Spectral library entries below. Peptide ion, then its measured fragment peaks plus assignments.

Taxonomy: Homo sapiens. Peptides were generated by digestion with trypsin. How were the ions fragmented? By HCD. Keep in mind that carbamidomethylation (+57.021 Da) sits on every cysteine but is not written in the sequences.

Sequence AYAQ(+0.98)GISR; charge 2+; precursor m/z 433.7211
101.0715 4; 102.0554 6; 110.0716 11;
112.0872 4 "immonium R-NH3"; 115.0866 3; 116.0707 2;
120.0809 12; 129.0658 3; 129.1023 28;
130.0864 5; 133.0430 6; 136.0756 92 "immonium Y";
147.1127 8; 148.0603 3; 155.0813 3;
158.0923 5 "y1-NH3"; 173.0917 4 "int(AQ(+0.98)-CO)"; 173.1284 6 "int(IS-CO)";
175.1189 20 "y1"; 183.1130 3 "int(IS-H2O)"; 185.1653 3;
189.0867 3; 197.1284 4; 201.0868 4 "int(AQ(+0.98))";
201.1234 5 "int(IS)"; 207.1127 100 "a2"; 208.9529 6;
210.9503 7; 214.1553 3; 223.1555 3;
232.1409 3; 235.1073 36 "b2"; 245.1241 6 "y2-NH3";
251.1508 3; 258.1089 3 "int(AQ(+0.98)G)"; 262.1513 6 "y2";
279.0806 3; 281.1141 3; 288.2044 4;
296.1064 17; 306.1433 4 "b3"; 360.1709 4;
381.1256 3; 383.1936 4; 399.2120 5;
462.2516 3; 485.2825 7; 489.3141 3;
529.7874 4; 542.3046 24; 543.2977 10;
560.3153 8; 561.2998 24 "y5"; 614.3260 4 "y6-H2O";
615.3194 3; 623.3631 3; 631.3516 22;
632.3365 75 "y6"; 634.3149 3; 636.3604 3;
664.3309 5; 705.3621 6; 765.3795 6;
795.4007 3 "y7"
Probability: 0.98

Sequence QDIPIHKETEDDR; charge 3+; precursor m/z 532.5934
110.0714 39 "immonium H"; 129.1024 16; 167.0554 4;
175.1188 35 "y1"; 181.0605 9; 183.1487 26 "int(IP-CO)";
198.0870 4; 211.1439 5 "int(IP)"; 221.0832 3;
225.0430 10; 226.0815 30 "b2-H2O"; 227.0654 11 "b2-NH3";
239.0949 22; 244.0921 22 "b2"; 251.1500 6 "int(IH)";
266.1606 16 "int(HK)"; 279.1446 3; 281.9788 4;
290.1151 4; 290.1456 79 "y2"; 294.1430 4;
299.0636 3; 312.1546 4; 339.1659 16 "b3-H2O";
343.6815 4 "b6-H2O 2+"; 348.2011 11 "int(PIH)"; 357.1767 5 "b3";
405.1716 9 "y3"; 407.7298 17 "b7-H2O 2+"; 407.8648 3;
413.8699 58 "y10 3+"; 436.2195 10 "b4-H2O"; 446.7034 18 "y7 2+";
476.2975 14 "int(PIHK)"; 506.2294 6 "y8-H2O 2+"; 515.2323 91 "y8 2+";
520.9167 12; 526.5901 63 "precursor-H2O 3+"; 526.9217 87 "precursor-NH3 3+";
534.2107 6 "y4"; 549.3069 20 "b5-H2O"; 571.7745 19 "y9 2+";
576.7686 4; 587.3381 3; 603.2617 4;
611.2991 13 "y10-H2O 2+"; 611.7907 9 "y10-NH3 2+"; 620.3005 100 "y10 2+";
635.2626 30 "y5"; 644.8101 16 "b11-H2O 2+"; 676.8397 30 "y11 2+";
686.3611 4 "b6-H2O"; 687.3577 4; 734.3621 3 "y12 2+";
740.3181 5; 746.2913 5 "y6-H2O"; 764.3038 49 "y6";
875.3978 4; 892.3978 39 "y7"; 950.4608 13;
1029.4597 14 "y8"; 1030.4786 5; 1043.4996 4;
1182.5309 3
Probability: 0.99